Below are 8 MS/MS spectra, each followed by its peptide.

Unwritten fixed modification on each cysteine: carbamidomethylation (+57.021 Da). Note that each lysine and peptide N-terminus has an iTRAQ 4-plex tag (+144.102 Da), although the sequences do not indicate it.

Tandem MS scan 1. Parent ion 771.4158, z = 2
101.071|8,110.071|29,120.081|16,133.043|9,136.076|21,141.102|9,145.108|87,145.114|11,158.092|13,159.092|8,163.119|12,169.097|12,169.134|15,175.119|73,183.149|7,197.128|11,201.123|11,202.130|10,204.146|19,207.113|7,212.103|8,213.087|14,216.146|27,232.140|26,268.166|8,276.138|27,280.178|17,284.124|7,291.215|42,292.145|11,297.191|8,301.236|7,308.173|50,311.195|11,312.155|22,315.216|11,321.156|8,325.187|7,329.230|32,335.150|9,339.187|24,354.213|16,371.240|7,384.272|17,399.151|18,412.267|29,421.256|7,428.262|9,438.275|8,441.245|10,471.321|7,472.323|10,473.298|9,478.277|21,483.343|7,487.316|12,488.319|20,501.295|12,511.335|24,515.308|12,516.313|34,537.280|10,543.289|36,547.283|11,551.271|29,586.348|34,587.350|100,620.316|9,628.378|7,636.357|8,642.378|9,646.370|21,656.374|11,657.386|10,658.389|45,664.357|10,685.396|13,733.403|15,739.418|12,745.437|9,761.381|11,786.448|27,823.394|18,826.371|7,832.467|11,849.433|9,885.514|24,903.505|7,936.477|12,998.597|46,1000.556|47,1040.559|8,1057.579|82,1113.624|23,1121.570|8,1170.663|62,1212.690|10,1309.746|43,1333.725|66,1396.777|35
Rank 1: YLGPAVLM(+15.99)QAYR (90%)
Calculated mass: 1540.8194 Da
Mass error: -1.5 ppm
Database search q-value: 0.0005
Explained peaks: 145.108 [whole tag], 1057.579 [y10-CH4SO], 175.119 [y1], 1170.663 [y11-CH4SO], 308.173 [b1], 1000.556 [y9-CH4SO], 136.076 [Imm-Y], 478.277 [b3], 646.370 [b5], 280.178 [a1], 733.403 [y6-CH4SO], 158.092 [y1-NH3], 739.418 [precursor-CH4SO++], 832.467 [y7-CH4SO], 537.280 [y4], 620.316 [y5-CH4SO], 745.437 [b6], 1121.570 [y10], 101.071 [Imm-Q], 321.156 [y2-NH3], 421.256 [b2], 903.505 [y8-CH4SO]

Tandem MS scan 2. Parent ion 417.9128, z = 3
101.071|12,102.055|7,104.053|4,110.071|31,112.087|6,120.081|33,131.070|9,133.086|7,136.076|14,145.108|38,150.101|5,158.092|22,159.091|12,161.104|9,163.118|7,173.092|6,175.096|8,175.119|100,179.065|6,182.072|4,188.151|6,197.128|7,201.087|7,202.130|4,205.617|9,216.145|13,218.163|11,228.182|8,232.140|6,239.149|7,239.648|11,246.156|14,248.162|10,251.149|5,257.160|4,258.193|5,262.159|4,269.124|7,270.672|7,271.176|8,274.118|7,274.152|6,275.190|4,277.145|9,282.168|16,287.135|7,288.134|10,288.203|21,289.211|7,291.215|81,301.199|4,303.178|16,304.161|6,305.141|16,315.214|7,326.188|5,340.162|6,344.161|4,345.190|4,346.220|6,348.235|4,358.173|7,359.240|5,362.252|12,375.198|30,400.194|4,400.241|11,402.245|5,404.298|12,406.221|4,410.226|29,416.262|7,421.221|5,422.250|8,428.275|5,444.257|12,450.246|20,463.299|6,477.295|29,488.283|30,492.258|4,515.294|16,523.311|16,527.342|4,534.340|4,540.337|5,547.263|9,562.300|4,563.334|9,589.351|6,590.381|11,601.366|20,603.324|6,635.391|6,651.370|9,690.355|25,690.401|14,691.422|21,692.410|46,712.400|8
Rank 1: HQLQLLAER (99%)
Calculated mass: 1250.7217 Da
Mass error: -4.1 ppm
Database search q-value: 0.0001
Explained peaks: 175.119 [y1], 145.108 [whole tag], 110.071 [Imm-H], 488.283 [y4], 375.198 [y3], 410.226 [b2], 158.092 [y1-NH3], 601.366 [y5], 523.311 [b3], 282.168 [b1], 101.071 [Imm-Q], 651.370 [b4], 205.617 [b2++], 712.400 [y6-NH3], 102.055 [Imm-E], 287.135 [y2-NH3], 358.173 [y3-NH3], 112.087 [Imm-R-NH3], 304.161 [y2], 326.188 [b4++], 262.159 [b3++]

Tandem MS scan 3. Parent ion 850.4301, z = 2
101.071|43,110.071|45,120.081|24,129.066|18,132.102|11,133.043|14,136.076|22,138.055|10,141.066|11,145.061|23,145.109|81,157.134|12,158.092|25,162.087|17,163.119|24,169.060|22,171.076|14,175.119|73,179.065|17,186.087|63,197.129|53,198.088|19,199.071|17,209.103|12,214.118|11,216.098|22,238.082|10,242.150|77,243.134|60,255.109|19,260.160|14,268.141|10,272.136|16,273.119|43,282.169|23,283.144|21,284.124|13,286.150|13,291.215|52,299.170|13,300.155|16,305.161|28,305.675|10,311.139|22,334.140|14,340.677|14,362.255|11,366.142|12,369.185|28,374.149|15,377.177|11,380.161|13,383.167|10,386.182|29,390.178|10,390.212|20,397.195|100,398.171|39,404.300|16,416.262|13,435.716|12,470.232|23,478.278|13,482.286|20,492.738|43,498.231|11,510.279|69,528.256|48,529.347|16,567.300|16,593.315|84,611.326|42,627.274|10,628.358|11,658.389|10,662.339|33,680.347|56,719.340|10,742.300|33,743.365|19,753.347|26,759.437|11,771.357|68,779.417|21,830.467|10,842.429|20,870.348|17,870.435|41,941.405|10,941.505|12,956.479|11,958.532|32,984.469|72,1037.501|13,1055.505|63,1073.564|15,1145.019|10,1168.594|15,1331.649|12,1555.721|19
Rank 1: HDLTCVNALQSGQI (99%)
Calculated mass: 1698.8481 Da
Mass error: -1.4 ppm
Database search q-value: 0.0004
Explained peaks: 397.195 [b2], 593.315 [b4-H2O], 145.109 [whole tag], 242.150 [y2-H2O], 984.469 [b7], 510.279 [b3], 771.357 [b5], 1055.505 [b8], 243.134 [y2-NH3], 528.256 [b8++], 110.071 [Imm-H], 101.071 [Imm-Q], 273.119 [QSG internal], 492.738 [b7++], 611.326 [b4], 753.347 [b5-H2O], 282.169 [b1], 482.286 [a3], 255.109 [QSG-H2O internal], 743.365 [a5], 300.155 [y3-NH3], 374.149 [CVN internal], 1168.594 [b9], 133.043 [Imm-C(cam)], 260.160 [y2], 299.170 [y3-H2O], 1037.501 [b8-H2O], 956.479 [a7], 132.102 [y1]

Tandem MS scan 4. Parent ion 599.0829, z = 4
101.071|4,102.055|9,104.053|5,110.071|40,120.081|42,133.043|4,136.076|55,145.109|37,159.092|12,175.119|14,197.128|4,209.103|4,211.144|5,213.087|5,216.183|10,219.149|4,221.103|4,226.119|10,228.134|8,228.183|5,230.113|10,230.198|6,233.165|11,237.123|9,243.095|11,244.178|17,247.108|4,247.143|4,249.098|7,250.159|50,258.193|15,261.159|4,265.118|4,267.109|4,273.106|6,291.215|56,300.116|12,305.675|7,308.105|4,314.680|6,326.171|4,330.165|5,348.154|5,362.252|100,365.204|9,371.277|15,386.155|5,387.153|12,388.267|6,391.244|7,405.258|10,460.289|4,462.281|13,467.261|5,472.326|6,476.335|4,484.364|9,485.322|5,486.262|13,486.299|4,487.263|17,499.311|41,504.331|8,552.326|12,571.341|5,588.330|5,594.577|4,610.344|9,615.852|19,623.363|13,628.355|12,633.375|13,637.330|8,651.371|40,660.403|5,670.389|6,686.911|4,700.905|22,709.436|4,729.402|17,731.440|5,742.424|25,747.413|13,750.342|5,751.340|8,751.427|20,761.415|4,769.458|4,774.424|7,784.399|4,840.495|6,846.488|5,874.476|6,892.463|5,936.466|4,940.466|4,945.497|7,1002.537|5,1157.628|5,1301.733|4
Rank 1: VFLENVIRDAVTYTEHAK (99%)
Calculated mass: 2392.2994 Da
Mass error: +1.3 ppm
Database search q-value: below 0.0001
Explained peaks: 362.252 [y2], 291.215 [y1], 136.076 [Imm-Y], 250.159 [y3++], 120.081 [Imm-F], 499.311 [y3], 651.371 [b10++], 110.071 [Imm-H], 145.109 [whole tag], 742.424 [b12-H2O++], 700.905 [b11++], 751.427 [b12++], 615.852 [b9++], 729.402 [y5], 244.178 [b1], 747.413 [b5], 633.375 [b4], 628.355 [y4], 233.165 [FL-CO internal], 216.183 [a1], 237.123 [TY-CO internal], 365.204 [y5++], 610.344 [y4-H2O], 102.055 [Imm-E], 504.331 [b3], 391.244 [b2], 945.497 [y15++], 249.098 [EH-H2O internal], 305.675 [y4-H2O++], 774.424 [y12++], 314.680 [y4++], 874.476 [b14-H2O++], 846.488 [b6], 892.463 [y6], 594.577 [precursor-H2O++++], 261.159 [FL internal], 1301.733 [b10], 265.118 [TY internal], 209.103 [HA internal], 476.335 [a3], 267.109 [EH internal], 247.108 [TY-H2O internal]

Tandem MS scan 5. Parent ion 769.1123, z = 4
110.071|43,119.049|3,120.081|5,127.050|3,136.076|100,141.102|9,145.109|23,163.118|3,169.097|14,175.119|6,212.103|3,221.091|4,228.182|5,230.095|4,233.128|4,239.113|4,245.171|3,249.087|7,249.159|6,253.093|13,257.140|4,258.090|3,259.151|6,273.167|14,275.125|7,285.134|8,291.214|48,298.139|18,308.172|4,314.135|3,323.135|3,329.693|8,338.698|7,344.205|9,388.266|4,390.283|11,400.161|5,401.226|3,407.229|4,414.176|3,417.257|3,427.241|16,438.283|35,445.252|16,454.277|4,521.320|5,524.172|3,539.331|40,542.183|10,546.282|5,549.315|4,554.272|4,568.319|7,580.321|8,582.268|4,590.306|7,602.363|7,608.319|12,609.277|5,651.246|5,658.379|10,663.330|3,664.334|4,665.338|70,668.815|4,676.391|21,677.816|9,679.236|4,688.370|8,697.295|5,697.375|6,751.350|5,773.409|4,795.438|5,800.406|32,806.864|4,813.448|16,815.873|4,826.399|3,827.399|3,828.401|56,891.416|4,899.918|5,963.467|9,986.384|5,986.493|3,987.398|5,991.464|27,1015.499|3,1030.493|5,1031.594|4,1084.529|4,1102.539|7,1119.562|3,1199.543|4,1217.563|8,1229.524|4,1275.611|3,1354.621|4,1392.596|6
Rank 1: QATYGYYLGNPAEFHDSSDHHTFK (99%)
Calculated mass: 3072.4246 Da
Mass error: -1.5 ppm
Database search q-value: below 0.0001
Explained peaks: 136.076 [Imm-Y], 665.338 [b5], 828.401 [b6], 291.214 [y1], 110.071 [Imm-H], 539.331 [y3], 438.283 [y2], 800.406 [a6], 991.464 [b7], 145.109 [whole tag], 676.391 [y4], 298.139 [PAE internal], 427.241 [b3-H2O], 813.448 [y5], 445.252 [b3], 169.097 [PA internal], 273.167 [b1], 253.093 [HD internal], 608.319 [b4], 658.379 [y4-H2O], 963.467 [a7], 344.205 [b2], 141.102 [PA-CO internal], 677.816 [y10++], 285.134 [FH internal], 1217.563 [y9], 329.693 [y4-H2O++], 580.321 [a4], 590.306 [b4-H2O], 1102.539 [y8], 275.125 [HH internal], 338.698 [y4++], 751.350 [y11++], 795.438 [y5-H2O], 899.918 [y14++], 521.320 [y3-H2O], 400.161 [FHD internal], 697.295 [PAEFHD internal], 120.081 [Imm-F], 407.229 [y5++], 815.873 [y12++], 668.815 [y10-H2O++], 582.268 [PAEFH internal], 806.864 [y12-H2O++], 1354.621 [y10], 257.140 [FH-CO internal], 1084.529 [y8-H2O], 221.091 [YG internal], 239.113 [HT internal], 245.171 [a1], 414.176 [EFH internal], 212.103 [NP internal], 417.257 [a3], 1275.611 [b10], 1015.499 [y7]

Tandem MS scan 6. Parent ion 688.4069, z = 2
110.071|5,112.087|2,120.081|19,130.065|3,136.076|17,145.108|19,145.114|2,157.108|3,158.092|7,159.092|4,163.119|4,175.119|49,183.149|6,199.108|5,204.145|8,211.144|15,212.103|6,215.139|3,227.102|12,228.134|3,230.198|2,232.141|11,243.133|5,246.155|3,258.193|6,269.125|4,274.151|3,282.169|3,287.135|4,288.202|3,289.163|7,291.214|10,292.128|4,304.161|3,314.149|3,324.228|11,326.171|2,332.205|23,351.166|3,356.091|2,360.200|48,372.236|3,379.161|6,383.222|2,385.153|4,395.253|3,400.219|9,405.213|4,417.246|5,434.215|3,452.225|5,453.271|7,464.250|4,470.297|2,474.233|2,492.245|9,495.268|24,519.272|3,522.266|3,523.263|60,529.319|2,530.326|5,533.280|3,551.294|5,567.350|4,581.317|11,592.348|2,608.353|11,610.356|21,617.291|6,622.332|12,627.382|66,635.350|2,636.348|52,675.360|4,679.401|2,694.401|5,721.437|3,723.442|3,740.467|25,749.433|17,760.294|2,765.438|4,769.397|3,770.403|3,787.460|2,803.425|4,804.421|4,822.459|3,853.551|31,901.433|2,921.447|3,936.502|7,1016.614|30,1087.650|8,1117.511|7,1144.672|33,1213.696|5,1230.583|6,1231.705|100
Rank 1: SGAYLIPLLER (99%)
Calculated mass: 1374.7993 Da
Mass error: -0.0 ppm
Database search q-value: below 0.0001
Explained peaks: 627.382 [y5], 523.263 [b4], 636.348 [b5], 175.119 [y1], 360.200 [b3], 1144.672 [y10], 853.551 [y7], 1016.614 [y8], 740.467 [y6], 495.268 [a4], 332.205 [a3], 610.356 [y5-NH3], 145.108 [whole tag], 749.433 [b6], 136.076 [Imm-Y], 211.144 [IP internal], 608.353 [a5], 232.141 [b1], 324.228 [LIP internal], 400.219 [y3-NH3], 204.145 [a1], 1087.650 [y9], 158.092 [y1-NH3], 453.271 [PLLE internal], 289.163 [b2], 183.149 [IP-CO internal], 417.246 [y3], 243.133 [LE internal], 530.326 [y4], 287.135 [y2-NH3], 405.213 [GAYL internal], 292.128 [GAY internal], 304.161 [y2], 723.442 [y6-NH3], 721.437 [a6], 157.108 [y1-H2O], 215.139 [LE-CO internal], 112.087 [Imm-R-NH3], 679.401 [precursor-H2O++]

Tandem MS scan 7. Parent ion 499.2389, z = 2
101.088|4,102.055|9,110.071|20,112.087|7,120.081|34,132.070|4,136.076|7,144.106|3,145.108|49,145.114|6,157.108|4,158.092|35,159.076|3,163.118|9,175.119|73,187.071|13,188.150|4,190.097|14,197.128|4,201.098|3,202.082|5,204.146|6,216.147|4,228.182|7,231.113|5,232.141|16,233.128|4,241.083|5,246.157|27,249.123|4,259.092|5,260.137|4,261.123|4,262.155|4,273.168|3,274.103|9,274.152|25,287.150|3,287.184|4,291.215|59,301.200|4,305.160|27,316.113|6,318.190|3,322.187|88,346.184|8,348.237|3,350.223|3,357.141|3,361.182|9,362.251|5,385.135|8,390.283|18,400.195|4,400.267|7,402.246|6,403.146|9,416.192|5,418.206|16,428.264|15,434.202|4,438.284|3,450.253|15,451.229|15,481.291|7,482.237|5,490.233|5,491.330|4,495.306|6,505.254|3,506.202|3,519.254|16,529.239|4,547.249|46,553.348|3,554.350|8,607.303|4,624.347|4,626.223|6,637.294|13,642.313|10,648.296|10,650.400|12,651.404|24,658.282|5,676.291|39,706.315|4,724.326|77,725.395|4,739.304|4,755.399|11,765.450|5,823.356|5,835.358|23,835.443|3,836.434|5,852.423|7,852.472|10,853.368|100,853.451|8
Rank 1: ESGEEFR (99%)
Calculated mass: 996.4634 Da
Mass error: -0.2 ppm
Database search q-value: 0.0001
Explained peaks: 322.187 [y2], 724.326 [y6], 175.119 [y1], 145.108 [whole tag], 547.249 [b4], 676.291 [b5], 158.092 [y1-NH3], 120.081 [Imm-F], 305.160 [y2-NH3], 246.157 [a1], 274.152 [b1], 418.206 [b3], 519.254 [a4], 451.229 [y3], 187.071 [GE internal], 637.294 [y5], 648.296 [a5], 403.146 [SGEE internal], 102.055 [Imm-E], 361.182 [b2], 274.103 [SGE internal], 112.087 [Imm-R-NH3], 316.113 [GEE internal], 259.092 [EE internal], 490.233 [precursor-H2O++], 823.356 [b6], 241.083 [EE-H2O internal], 658.282 [b5-H2O], 434.202 [y3-NH3], 706.315 [y6-H2O], 157.108 [y1-H2O], 529.239 [b4-H2O], 400.195 [b3-H2O], 159.076 [GE-CO internal]

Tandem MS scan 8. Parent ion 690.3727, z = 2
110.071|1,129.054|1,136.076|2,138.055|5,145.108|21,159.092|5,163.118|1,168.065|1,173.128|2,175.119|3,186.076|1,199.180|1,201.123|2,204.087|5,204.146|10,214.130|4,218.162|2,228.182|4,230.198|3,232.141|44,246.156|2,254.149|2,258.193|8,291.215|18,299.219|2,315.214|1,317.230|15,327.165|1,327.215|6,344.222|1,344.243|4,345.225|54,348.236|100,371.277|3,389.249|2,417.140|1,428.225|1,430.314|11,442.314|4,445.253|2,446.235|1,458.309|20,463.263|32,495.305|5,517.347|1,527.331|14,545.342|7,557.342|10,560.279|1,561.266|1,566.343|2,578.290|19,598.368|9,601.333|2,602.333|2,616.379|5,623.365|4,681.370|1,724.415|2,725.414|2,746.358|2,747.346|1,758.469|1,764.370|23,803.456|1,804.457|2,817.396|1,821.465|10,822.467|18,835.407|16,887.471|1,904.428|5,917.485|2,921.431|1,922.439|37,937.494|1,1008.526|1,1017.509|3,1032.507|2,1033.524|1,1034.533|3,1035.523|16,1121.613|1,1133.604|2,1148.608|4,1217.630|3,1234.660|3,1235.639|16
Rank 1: SIISAWDDGK (99%)
Calculated mass: 1378.7336 Da
Mass error: -2.0 ppm
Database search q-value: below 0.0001
Explained peaks: 348.236 [y2], 345.225 [b2], 232.141 [b1], 922.439 [y7], 463.263 [y3], 764.370 [y5], 145.108 [whole tag], 458.309 [b3], 578.290 [y4], 291.215 [y1], 835.407 [y6], 1035.523 [y8], 317.230 [a2], 527.331 [b4-H2O], 430.314 [a3], 204.146 [a1], 598.368 [b5-H2O], 545.342 [b4], 327.215 [b2-H2O], 159.092 [Imm-W], 904.428 [y7-H2O], 616.379 [b5], 1148.608 [y9], 1017.509 [y8-H2O], 445.253 [y3-H2O], 1032.507 [b8], 201.123 [IS internal], 917.485 [b7], 746.358 [y5-H2O], 173.128 [IS-CO internal], 681.370 [precursor-H2O++], 560.279 [y4-H2O], 446.235 [y3-NH3], 517.347 [a4], 561.266 [y4-NH3], 417.140 [WDD internal], 817.396 [y6-H2O], 747.346 [y5-NH3]

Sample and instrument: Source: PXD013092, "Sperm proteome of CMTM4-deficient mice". Organism(s): Mus musculus. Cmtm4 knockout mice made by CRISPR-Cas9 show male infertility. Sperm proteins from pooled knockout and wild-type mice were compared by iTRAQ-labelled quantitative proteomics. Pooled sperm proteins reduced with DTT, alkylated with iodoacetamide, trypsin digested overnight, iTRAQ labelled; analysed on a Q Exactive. The sample: material: sperm; itraq mix: Cmtm4 knockout and wild type. Protein digestion was performed with trypsin. Measured on Q Exactive.